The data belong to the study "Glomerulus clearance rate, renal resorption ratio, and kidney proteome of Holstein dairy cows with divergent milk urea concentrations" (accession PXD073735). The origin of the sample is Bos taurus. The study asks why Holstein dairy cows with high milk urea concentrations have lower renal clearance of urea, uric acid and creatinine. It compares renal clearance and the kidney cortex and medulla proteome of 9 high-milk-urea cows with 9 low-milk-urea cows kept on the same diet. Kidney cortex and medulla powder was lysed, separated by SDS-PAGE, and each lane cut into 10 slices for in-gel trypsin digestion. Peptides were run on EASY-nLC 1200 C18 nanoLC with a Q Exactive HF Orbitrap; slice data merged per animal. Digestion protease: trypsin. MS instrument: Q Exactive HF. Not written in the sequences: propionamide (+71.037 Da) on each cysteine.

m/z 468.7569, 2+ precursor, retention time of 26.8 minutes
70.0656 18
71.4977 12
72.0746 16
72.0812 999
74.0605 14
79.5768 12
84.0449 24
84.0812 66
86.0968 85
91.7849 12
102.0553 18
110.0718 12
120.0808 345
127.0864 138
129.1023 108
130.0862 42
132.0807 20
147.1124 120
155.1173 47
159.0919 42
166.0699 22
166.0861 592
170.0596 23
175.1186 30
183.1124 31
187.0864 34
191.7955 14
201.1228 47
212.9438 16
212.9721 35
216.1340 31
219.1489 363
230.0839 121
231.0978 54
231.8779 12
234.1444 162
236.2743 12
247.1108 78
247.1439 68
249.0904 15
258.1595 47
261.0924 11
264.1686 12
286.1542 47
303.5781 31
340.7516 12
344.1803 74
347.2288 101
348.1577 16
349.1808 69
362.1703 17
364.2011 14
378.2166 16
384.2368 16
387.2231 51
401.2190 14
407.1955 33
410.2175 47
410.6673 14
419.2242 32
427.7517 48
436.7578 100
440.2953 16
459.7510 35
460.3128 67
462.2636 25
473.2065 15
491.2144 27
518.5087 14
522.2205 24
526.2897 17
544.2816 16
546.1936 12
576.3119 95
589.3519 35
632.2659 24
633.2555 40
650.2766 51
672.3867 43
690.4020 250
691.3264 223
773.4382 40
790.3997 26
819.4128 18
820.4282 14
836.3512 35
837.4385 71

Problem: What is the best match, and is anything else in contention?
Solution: VM(+15.99)TEILSK
Confidence in the match: 0.99

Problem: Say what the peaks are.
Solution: 72.0812 [Imm-V] | 690.4020 [y6] | 234.1444 [y2] | 147.1124 [y1] | 129.1023 [y1-H2O] | 347.2288 [y3] | 436.7578 [precursor-CH4SO^2+] | 86.0968 [Imm-L/I] | 247.1108 [b2] | 344.1803 [int TEI] | 837.4385 [y7] | 460.3128 [y4] | 84.0812 [Imm-K-NH3] | 387.2231 [y7-CH4SO^2+] | 410.2175 [y7-H2O^2+] | 672.3867 [y6-H2O] | 130.0862 [y1-NH3] | 773.4382 [y7-CH4SO] | 459.7510 [precursor-H2O^2+] | 589.3519 [y5] | 419.2242 [y7^2+] | 216.1340 [y2-H2O] | 183.1124 [b2-CH4SO] | 491.2144 [int M(+15.99)TEI] | 790.3997 [b7] | 84.0449 [Imm-E-H2O] | 102.0553 [Imm-E] | 526.2897 [b5-CH4SO] | 348.1577 [b3] | 74.0605 [Imm-T]
Probable co-eluting peptide: FVDNISSR/2 at m/z 469.24, with 175.1186 [y1] | 247.1439 [b2] | 349.1808 [y3] | 362.1703 [b3] | 462.2636 [y4] | 576.3119 [y5]